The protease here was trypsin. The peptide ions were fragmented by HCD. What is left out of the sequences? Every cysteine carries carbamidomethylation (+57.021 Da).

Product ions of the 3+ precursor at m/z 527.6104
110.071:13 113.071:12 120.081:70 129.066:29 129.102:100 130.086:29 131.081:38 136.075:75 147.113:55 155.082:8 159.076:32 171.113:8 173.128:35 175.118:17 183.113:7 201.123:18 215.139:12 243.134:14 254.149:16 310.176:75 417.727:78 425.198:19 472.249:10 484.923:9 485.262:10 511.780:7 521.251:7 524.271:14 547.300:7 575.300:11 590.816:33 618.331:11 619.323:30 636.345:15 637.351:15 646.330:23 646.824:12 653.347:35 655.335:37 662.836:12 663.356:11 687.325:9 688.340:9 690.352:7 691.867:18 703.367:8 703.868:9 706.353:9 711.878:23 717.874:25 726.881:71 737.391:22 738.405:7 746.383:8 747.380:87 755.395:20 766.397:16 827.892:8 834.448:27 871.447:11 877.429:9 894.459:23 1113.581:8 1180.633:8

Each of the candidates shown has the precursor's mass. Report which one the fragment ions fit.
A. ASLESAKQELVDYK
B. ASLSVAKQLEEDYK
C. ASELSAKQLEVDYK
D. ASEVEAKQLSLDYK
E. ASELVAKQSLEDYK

The answer is A. b and y ions matched: 15 for A, 7 for B, 13 for C, 7 for D and 8 for E.

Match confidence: 0.99
Annotation: 129.102 [y(1)-H2O], 130.086 [y(1)-NH3], 131.081 [a(2)], 136.075 [immonium Y], 147.113 [y(1)], 159.076 [b(2)], 254.149 [b(3)-H2O], 310.176 [y(2)], 425.198 [y(3)], 511.780 [y(8)++], 524.271 [y(4)], 547.300 [y(9)++], 590.816 [y(10)++], 637.351 [y(5)], 646.330 [y(11)-H2O++], 646.824 [y(11)-NH3++], 655.335 [y(11)++], 703.367 [y(12)-NH3++], 703.868 [y(12)-NH3++ M+1], 711.878 [y(12)++], 746.383 [y(13)-H2O++], 755.395 [y(13)++], 766.397 [y(6)], 877.429 [y(7)-NH3], 894.459 [y(7)], 1180.633 [y(10)]
Probably mixed in: GAFSRLDPTGRFEK (3+), giving 129.066 [b(2)], 636.345 [y(5)], 737.391 [y(6)], 747.380 [b(7)], 834.448 [y(7)]